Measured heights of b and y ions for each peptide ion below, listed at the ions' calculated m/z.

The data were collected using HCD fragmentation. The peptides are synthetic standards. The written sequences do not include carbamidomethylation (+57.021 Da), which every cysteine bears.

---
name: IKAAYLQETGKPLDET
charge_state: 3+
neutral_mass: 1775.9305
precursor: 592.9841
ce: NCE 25
mz: [120.066, 242.186, 249.108, 313.223, 330.708, 364.135, 380.198, 384.261, 394.737, 430.722, 459.258, 495.243, 509.782, 538.293, 547.324, 559.272, 574.272, 602.340, 615.814, 650.867, 660.408, 697.346, 702.367, 707.409, 759.388, 764.922, 788.466, 829.443, 832.430, 860.436, 917.509, 989.479, 1018.557, 1075.578, 1117.537, 1203.673]
intensity: [912, 329, 114, 51, 139, 63, 13, 114, 354, 114, 240, 25, 152, 63, 443, 89, 430, 76, 25, 25, 570, 25, 63, 165, 861, 607, 316, 1000, 63, 658, 228, 519, 51, 38, 38, 38]
ann: ["y1", "b2", "y2", "b3", "b6²⁺", "y3", "y7²⁺", "b4", "b7²⁺", "y8²⁺", "b8²⁺", "y9²⁺", "b9²⁺", "b10²⁺", "b5", "y10²⁺", "y5", "b11²⁺", "y11²⁺", "b12²⁺", "b6", "y12²⁺", "y6", "b13²⁺", "y7", "b14²⁺", "b7", "b15²⁺", "y15²⁺", "y8", "b8", "y9", "b9", "b10", "y10", "b11"]

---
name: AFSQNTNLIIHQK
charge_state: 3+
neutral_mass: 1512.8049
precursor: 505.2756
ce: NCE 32
mz: [147.113, 206.619, 219.113, 263.161, 275.171, 306.145, 319.703, 376.245, 412.230, 433.266, 434.203, 483.790, 525.314, 540.812, 548.246, 604.841, 638.398, 648.357, 684.357, 721.891, 751.482, 763.337, 865.525, 876.421, 966.573, 1080.616]
intensity: [110, 20, 490, 50, 370, 60, 80, 30, 970, 30, 20, 60, 1000, 160, 40, 60, 740, 520, 20, 40, 370, 30, 300, 30, 240, 400]
ann: ["y1", "y3²⁺", "b2", "y4²⁺", "y2", "b3", "y5²⁺", "y6²⁺", "y3", "y7²⁺", "b4", "y8²⁺", "y4", "y9²⁺", "b5", "y10²⁺", "y5", "y11²⁺", "b12²⁺", "y12²⁺", "y6", "b7", "y7", "b8", "y8", "y9"]

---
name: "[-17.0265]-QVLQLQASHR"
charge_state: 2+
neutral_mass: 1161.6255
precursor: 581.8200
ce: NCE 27
mz: [175.119, 312.178, 324.192, 356.198, 399.210, 420.228, 452.250, 470.247, 476.770, 565.334, 598.306, 693.393, 711.390, 764.430, 839.448, 851.462, 952.532, 988.521]
intensity: [200, 230, 390, 90, 410, 360, 790, 740, 460, 310, 980, 50, 1000, 110, 280, 20, 30, 50]
ann: ["y1", "y2", "b3", "y6²⁺", "y3", "y7²⁺", "b4", "y4", "y8²⁺", "b5", "y5", "b6", "y6", "b7", "y7", "b8", "y8", "b9"]

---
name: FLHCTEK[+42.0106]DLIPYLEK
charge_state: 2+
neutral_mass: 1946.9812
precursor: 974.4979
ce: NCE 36
mz: [147.113, 276.155, 389.239, 398.219, 537.240, 552.303, 558.249, 593.782, 649.356, 659.297, 762.440, 788.340, 958.445, 990.551, 1073.472, 1186.556, 1299.640, 1390.746]
intensity: [200, 210, 350, 510, 120, 140, 110, 20, 1000, 70, 70, 110, 130, 20, 590, 350, 140, 20]
ann: ["y1", "y2", "y3", "b3", "b8²⁺", "y4", "b4", "b9²⁺", "y5", "b5", "y6", "b6", "b7", "y8", "b8", "b9", "b10", "y11"]

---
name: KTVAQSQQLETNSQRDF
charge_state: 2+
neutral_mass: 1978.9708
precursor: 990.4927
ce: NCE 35
mz: [230.150, 329.218, 400.255, 437.214, 528.314, 557.299, 565.273, 615.346, 619.294, 652.305, 708.360, 743.405, 766.348, 867.396, 871.463, 907.953, 984.547, 996.438, 1109.522, 1113.590, 1237.581, 1365.639, 1452.671, 1580.730, 1651.767]
intensity: [290, 270, 300, 210, 190, 30, 220, 140, 40, 400, 50, 110, 410, 1000, 140, 170, 90, 880, 740, 100, 460, 340, 640, 130, 100]
ann: ["b2", "b3", "b4", "y3", "b5", "b10²⁺", "y4", "b6", "y10²⁺", "y5", "b13²⁺", "b7", "y6", "y7", "b8", "b16²⁺", "b9", "y8", "y9", "b10", "y10", "y11", "y12", "y13", "y14"]

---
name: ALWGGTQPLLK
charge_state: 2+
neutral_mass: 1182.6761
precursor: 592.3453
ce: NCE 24
mz: [147.113, 185.128, 260.197, 371.208, 428.229, 470.334, 485.251, 500.285, 556.827, 598.392, 699.440, 714.357, 756.461, 813.483, 999.562, 1037.578]
intensity: [60, 110, 30, 80, 70, 100, 10, 1000, 50, 30, 50, 30, 180, 580, 340, 40]
ann: ["y1", "b2", "y2", "b3", "b4", "y4", "b5", "y9²⁺", "y10²⁺", "y5", "y6", "b7", "y7", "y8", "y9", "b10"]

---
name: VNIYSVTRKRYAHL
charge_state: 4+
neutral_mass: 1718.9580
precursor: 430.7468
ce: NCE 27
mz: [132.102, 214.119, 269.161, 327.203, 410.907, 465.261, 502.956, 522.807, 530.295, 540.970, 572.341, 615.857, 697.389, 753.931]
intensity: [70, 190, 10, 10, 140, 420, 530, 20, 60, 400, 40, 470, 1000, 40]
ann: ["y1", "b2", "y2", "b3", "y10³⁺", "y11³⁺", "y12³⁺", "y8²⁺", "b13³⁺", "y13³⁺", "y9²⁺", "y10²⁺", "y11²⁺", "y12²⁺"]

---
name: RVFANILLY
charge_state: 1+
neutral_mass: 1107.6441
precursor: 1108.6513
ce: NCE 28
mz: [256.177, 403.245, 588.325, 701.409, 814.493, 927.577]
intensity: [50, 60, 270, 160, 260, 1000]
ann: ["b2", "b3", "b5", "b6", "b7", "b8"]

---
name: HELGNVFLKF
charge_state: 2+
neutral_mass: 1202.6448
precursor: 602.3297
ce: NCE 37
mz: [166.086, 267.109, 294.181, 380.193, 384.226, 407.265, 437.214, 551.257, 554.334, 650.326, 797.394, 910.478]
intensity: [410, 550, 510, 180, 90, 70, 70, 590, 60, 1000, 490, 140]
ann: ["y1", "b2", "y2", "b3", "y6²⁺", "y3", "b4", "b5", "y4", "b6", "b7", "b8"]

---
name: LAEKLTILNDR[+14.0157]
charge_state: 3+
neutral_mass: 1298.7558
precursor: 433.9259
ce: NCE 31
mz: [185.128, 189.135, 266.148, 304.162, 314.171, 328.703, 418.204, 442.266, 493.803, 531.289, 555.350, 558.325, 593.843, 644.373, 656.398, 745.420, 769.482, 858.504, 986.599]
intensity: [180, 390, 40, 100, 40, 10, 890, 190, 190, 1000, 90, 30, 100, 320, 300, 650, 110, 460, 50]
ann: ["b2", "y1", "y4²⁺", "y2", "b3", "b6²⁺", "y3", "b4", "y8²⁺", "y4", "b5", "y9²⁺", "y10²⁺", "y5", "b6", "y6", "b7", "y7", "y8"]